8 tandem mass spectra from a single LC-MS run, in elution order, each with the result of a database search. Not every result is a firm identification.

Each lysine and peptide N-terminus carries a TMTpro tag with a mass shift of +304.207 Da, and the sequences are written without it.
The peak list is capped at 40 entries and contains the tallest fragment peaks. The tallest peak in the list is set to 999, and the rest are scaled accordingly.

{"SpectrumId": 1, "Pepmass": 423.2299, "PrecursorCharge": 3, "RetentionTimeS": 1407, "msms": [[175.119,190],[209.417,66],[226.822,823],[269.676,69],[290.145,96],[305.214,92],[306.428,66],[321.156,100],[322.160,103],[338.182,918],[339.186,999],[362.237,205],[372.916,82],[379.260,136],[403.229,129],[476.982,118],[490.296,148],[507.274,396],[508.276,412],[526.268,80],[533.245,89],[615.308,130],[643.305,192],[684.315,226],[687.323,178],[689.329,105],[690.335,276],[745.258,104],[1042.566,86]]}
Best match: no reliable match

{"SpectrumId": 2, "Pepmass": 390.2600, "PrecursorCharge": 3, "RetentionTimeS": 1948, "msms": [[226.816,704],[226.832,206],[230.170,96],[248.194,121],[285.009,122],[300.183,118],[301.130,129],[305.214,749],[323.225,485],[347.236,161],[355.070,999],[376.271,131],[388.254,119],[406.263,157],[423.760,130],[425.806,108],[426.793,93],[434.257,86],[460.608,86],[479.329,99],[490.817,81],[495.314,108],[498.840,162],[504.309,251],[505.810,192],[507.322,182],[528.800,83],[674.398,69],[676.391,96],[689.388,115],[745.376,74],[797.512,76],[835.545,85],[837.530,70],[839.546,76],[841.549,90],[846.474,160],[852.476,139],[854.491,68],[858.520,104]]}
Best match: unknown

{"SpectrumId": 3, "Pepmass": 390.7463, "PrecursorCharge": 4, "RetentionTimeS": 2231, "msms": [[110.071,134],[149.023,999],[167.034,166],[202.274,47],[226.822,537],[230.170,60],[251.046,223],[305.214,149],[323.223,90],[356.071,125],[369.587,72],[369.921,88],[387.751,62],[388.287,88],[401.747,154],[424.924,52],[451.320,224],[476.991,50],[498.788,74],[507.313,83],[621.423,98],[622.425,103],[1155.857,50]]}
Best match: no confident match

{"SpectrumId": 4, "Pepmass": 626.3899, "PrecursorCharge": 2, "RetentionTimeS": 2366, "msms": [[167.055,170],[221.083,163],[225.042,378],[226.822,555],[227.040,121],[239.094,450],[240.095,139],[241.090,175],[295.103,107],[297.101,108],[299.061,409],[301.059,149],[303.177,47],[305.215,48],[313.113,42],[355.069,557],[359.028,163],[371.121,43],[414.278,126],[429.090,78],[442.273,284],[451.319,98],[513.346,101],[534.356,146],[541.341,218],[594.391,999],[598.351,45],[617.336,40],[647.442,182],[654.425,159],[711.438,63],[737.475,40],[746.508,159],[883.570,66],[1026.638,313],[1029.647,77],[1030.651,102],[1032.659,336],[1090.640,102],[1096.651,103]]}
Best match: none found

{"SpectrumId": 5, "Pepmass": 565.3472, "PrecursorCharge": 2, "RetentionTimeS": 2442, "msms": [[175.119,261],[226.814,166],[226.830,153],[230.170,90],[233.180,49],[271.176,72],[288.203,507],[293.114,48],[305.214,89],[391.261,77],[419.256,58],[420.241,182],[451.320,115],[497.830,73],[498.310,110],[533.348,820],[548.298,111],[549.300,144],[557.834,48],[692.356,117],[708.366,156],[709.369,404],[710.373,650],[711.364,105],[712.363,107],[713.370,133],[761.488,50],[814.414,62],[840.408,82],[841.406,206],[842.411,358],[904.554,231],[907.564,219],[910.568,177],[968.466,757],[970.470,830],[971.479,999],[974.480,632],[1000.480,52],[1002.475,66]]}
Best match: no confident match

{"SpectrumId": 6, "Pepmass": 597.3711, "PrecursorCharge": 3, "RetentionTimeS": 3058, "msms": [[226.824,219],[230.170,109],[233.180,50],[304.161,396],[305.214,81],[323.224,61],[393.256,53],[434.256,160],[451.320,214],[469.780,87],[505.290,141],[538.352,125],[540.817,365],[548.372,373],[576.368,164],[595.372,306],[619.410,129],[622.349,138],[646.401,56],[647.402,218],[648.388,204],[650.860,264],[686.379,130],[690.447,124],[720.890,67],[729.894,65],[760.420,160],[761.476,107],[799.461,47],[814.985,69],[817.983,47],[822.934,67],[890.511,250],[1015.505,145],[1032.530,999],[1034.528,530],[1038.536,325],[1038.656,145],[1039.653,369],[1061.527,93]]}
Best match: KYEAAAPK
Confidence in the match: 95%
Formula: C64[13C]21H139N13[15N]6O21 | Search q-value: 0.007 | Species: Bdellovibrio bacteriovorus
Fragment matches: whole tag at 305.214, y1 at 451.320, y2 at 548.372, y3 at 619.410, y4 at 690.447, y5 at 761.476

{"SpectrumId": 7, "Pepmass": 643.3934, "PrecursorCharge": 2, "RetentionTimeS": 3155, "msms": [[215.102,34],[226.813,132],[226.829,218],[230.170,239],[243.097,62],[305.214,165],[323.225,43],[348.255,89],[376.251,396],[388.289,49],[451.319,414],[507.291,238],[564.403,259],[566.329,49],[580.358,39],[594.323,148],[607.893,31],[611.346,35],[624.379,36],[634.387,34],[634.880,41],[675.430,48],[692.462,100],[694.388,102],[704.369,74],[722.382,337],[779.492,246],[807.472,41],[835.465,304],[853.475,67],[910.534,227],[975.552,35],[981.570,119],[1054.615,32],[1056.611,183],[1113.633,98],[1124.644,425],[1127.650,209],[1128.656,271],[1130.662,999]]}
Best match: AMSGALK
Confidence in the match: 75%
Fragment matches: whole tag at 305.214, a1 at 348.255, b1 at 376.251, y1 at 451.319, b2 at 507.291, y2 at 564.403, a3 at 566.329, b3 at 594.323, p-H2O^2 at 634.387, p-NH3^2 at 634.880, y4-NH3 at 675.430, y4 at 692.462, a5 at 694.388, b5-H2O at 704.369, b5 at 722.382, y5 at 779.492, a6 at 807.472, b6 at 835.465, y6 at 910.534

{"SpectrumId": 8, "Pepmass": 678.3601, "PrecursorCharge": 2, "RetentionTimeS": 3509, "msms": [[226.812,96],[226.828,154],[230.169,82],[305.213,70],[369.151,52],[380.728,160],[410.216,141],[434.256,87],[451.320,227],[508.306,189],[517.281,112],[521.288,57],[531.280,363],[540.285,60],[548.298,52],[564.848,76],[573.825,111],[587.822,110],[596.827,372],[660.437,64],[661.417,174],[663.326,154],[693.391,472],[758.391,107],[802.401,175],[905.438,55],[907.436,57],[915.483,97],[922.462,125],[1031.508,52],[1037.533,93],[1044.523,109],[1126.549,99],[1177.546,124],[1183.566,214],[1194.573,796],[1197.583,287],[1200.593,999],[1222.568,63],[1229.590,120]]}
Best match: ENDRIELY
Confidence in the match: 90%
Formula: C53[13C]7H95N13[15N]2O20 | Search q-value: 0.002 | Species: Bdellovibrio bacteriovorus
Fragment matches: whole tag at 305.213, b4^2 at 410.216, b1 at 434.256, b6^2 at 531.280, b2 at 548.298, b7^2 at 587.822, b3 at 663.326, y5 at 693.391, b4-NH3 at 802.401, y7-NH3 at 905.438, b5-NH3 at 915.483, y7 at 922.462, b6-NH3 at 1044.523

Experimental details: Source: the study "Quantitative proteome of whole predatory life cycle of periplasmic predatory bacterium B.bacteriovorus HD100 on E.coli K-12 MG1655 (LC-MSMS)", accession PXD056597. Sampled organism(s): Bdellovibrio bacteriovorus HD100. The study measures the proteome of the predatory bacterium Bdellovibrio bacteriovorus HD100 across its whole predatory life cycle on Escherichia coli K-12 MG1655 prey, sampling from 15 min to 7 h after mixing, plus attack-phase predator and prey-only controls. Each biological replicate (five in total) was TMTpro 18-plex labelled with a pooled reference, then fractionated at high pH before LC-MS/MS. Recorded for this sample: strain: HD100 and K-12 MG1655; material: cell pellet; genotype: wild type; medium: Ca/HEPES buffer. The proteins underwent trypsin digestion. Which instrument? Orbitrap Fusion Lumos.